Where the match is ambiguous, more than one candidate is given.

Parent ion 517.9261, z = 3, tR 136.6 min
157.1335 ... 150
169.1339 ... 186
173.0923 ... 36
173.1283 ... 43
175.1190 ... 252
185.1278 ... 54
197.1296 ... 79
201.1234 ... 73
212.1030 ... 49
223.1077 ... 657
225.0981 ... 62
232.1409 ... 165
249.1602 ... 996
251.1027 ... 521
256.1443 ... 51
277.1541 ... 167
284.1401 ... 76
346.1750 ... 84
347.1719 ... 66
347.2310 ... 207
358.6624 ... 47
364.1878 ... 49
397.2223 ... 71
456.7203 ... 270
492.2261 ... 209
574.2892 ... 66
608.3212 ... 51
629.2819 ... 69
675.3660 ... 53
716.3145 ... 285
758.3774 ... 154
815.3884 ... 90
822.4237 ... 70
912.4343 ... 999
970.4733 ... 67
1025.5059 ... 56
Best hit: YLSYLPVSHGMER
Assignment confidence: very strong, 99%
Formula: C70H106N18O20S; Calculated mass: 1550.7551 Da; Intensity explained: 79%; Cleavages seen: 9 of 12; Observed mass: 1550.756 Da; Order not fixed by the main ion series: Y1-L2, G10-E12
Peaks accounted for:
y1: 175.1190
y4: 492.2261
y5: 629.2819
y6: 716.3145
y6²⁺: 358.6624
y7: 815.3884
y8: 912.4343
y8²⁺: 456.7203
y9: 1025.5059
b2: 277.1541
b3: 364.1878
b3-H2O: 346.1750
a2: 249.1602
internal PV-CO: 169.1339
internal LS-CO: 173.1283
internal PV: 197.1296
internal LS: 201.1234
internal SY-CO: 223.1077
internal SH: 225.0981
internal SY: 251.1027

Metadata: The sample: organism: Thalassiosira pseudonana; strain: CCMP1335; material: whole cells; treatment: cobalt added (no zinc); time: log phase; medium: EDTA-buffered trace metal seawater medium. Digestion enzyme: trypsin. Analysis was carried out on Q Exactive.